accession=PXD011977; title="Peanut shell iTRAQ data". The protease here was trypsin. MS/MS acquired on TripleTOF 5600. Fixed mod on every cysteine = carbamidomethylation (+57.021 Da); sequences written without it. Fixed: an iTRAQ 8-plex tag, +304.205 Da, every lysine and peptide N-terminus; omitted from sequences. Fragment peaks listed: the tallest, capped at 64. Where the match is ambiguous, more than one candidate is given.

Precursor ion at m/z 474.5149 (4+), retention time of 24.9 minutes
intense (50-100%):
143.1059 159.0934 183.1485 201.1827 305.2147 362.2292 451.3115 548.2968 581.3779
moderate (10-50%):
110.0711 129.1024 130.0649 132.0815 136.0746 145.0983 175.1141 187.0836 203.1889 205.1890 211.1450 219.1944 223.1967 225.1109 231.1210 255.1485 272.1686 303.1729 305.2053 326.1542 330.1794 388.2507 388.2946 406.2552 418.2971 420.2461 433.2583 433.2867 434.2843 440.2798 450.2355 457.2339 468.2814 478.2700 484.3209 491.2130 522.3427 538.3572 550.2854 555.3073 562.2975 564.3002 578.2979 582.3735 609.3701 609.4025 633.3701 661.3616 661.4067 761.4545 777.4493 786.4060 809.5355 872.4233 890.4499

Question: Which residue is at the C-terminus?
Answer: Lysine, symbol K.

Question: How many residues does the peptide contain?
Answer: The peptide has 12 residues.

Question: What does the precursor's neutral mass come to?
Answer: 1894.030 Da = 4 × (m/z − 1.00728).

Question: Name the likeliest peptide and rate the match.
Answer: GADLNDPLWSAK
P(correct): 99%

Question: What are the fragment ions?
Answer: 451.3115 = y1 | 548.2968 = b3 | 362.2292 = b1 | 159.0934 = immonium W | 609.4025 = y3 | 433.2583 = b2 | 305.2053 = y3++ | 890.4499 = b6 | 661.3616 = b4 | 633.3701 = a4 | 434.2843 = y1-NH3 | 522.3427 = y2 | 872.4233 = b6-H2O | 777.4493 = y4-H2O

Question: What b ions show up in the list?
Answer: b1, b2, b3, b4 and b6.

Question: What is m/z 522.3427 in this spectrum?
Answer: m/z 522.3427 is identified as y2, representing the last 2 residues (AK), charge 1+.

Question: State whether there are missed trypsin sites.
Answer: The peptide contains none.

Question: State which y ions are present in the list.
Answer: y1, y2 and y3.